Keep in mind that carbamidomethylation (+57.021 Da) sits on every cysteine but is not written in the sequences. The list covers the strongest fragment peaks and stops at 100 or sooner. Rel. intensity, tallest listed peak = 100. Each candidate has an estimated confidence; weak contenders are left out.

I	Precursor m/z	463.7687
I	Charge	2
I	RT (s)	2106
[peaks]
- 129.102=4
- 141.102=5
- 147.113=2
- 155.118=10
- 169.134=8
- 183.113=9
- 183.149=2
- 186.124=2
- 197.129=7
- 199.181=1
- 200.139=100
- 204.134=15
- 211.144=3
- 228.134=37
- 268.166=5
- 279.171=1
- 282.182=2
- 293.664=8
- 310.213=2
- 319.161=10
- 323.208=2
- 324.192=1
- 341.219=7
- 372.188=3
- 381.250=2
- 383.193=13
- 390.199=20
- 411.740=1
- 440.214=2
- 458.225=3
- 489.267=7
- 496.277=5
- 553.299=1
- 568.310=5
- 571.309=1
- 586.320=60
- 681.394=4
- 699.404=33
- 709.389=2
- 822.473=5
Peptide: NILPVADGK - 0.99
Mods: none
Mass error: -0.5 ppm
Protein match: Pregnancy zone protein (Pzp, Q61838)
Precursor neutral mass: 925.523 Da
Specificity: one end was not made by the enzyme
Order not fixed by the main ion series: N1-I2
What each peak is: 147.113 = y1+, 204.134 = y2+, 319.161 = y3+, 390.199 = y4+, 489.267 = y5+, 586.320 = y6+, 293.664 = y6++, 699.404 = y7+, 228.134 = b2+, 341.219 = b3+, 129.102 = y1-H2O+, 186.124 = y2-H2O+, 372.188 = y4-H2O+, 568.310 = y6-H2O+, 681.394 = y7-H2O+, 323.208 = b3-H2O+, 324.192 = b3-NH3+, 200.139 = a2+, 169.134 = int PV-CO, 183.149 = int LP-CO, 197.129 = int PV, 211.144 = int LP, 268.166 = int PVA, 310.213 = int LPV, 381.250 = int LPVA, 383.193 = int PVAD, 440.214 = int PVADG

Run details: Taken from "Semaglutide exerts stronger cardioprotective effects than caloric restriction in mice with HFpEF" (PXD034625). Sample organism: Mus musculus. For digestion, trypsin was used. The spectra were recorded with HCD fragmentation.